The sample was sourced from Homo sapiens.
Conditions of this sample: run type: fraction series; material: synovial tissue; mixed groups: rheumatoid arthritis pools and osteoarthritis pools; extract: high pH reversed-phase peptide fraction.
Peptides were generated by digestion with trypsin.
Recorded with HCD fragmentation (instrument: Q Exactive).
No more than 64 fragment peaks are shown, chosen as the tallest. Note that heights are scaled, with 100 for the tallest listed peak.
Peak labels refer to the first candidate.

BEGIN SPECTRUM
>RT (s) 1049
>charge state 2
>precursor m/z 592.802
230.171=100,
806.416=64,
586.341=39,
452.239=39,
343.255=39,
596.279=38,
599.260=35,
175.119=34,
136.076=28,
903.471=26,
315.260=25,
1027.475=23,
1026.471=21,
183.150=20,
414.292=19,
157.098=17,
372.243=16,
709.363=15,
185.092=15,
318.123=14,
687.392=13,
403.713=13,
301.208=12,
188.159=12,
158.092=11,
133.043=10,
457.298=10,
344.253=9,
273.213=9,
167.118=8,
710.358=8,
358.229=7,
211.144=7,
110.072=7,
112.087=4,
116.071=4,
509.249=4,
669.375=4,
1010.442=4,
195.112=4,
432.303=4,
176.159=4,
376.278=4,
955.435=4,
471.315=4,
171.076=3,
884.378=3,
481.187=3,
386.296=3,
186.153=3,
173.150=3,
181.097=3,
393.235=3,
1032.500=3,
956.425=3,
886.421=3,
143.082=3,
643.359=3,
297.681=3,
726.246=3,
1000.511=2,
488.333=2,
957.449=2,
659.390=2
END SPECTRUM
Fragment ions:
112.09  immonium R-NH3
133.04  immonium C(cam)
136.08  immonium Y
158.09  y1-NH3
175.12  y1
230.17  cleaved tag
273.21  a1
301.21  b1
318.12  y2-NH3
344.25  a2
372.24  b2
471.32  b3
481.19  y3-NH3
586.34  b4
599.26  y4
659.39  a5
669.38  b5-H2O
687.39  b5
Plausible peptides:
1. [TMT6plex]-AAVDTYC[Carbamidomethyl]R, probability 99%
Mods: a TMT 6/10/11-plex tag on the N-terminus and carbamidomethylation on C7 | Theoretical neutral mass: 1183.5858 Da | Share of listed intensity explained: 40% | Bonds covered: 6 of 7 | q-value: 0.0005